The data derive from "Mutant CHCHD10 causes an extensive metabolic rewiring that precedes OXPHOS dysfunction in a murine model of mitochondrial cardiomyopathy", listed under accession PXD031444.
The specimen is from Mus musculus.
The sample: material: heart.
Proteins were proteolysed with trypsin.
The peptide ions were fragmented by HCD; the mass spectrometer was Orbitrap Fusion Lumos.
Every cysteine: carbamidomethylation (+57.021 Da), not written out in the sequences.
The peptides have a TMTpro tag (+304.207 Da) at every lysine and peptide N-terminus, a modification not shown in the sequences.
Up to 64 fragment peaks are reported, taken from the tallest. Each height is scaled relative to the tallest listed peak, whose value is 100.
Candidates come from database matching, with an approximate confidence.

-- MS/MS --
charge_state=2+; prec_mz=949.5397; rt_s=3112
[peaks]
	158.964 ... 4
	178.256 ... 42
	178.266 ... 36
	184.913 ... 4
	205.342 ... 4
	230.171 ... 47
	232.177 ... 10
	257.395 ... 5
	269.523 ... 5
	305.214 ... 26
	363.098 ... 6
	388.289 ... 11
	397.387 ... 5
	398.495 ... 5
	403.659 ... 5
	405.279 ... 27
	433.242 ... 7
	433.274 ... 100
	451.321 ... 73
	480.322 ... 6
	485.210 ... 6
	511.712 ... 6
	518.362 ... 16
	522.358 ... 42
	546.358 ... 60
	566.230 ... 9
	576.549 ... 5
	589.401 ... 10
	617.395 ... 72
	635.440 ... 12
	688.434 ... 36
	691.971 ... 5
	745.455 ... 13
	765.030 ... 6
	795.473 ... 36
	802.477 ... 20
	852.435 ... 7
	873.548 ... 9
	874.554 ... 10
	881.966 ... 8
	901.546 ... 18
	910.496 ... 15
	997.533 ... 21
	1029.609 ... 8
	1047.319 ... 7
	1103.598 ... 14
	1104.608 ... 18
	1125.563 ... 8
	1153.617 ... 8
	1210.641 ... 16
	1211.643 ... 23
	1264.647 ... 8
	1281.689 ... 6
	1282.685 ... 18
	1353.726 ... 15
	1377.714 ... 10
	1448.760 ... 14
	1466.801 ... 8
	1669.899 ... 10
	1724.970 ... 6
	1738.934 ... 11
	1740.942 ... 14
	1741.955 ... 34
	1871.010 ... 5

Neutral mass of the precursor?
The neutral mass is 1897.065 Da, from (m/z − 1.00728) × 2.

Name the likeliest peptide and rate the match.
QLAAGGVSDCLAK
ID confidence: very high, 99%

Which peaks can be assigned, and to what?
whole tag (305.214), SDC internal (363.098), a1 (405.279), b1 (433.274), y1 (451.321), a2 (518.362), y2 (522.358), b2 (546.358), a3 (589.401), b3 (617.395), y3 (635.440), b4 (688.434), b5 (745.455), y4 (795.473), b6 (802.477), a7 (873.548), b7 (901.546), y5 (910.496), y6 (997.533), b9 (1103.598), b9 isotope (1104.608), y8 (1153.617), y9 (1210.641), y9 isotope (1211.643), y10-NH3 (1264.647), y10 (1281.689)

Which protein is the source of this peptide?
Plasminogen (Plg, P20918), residues 40 to 52.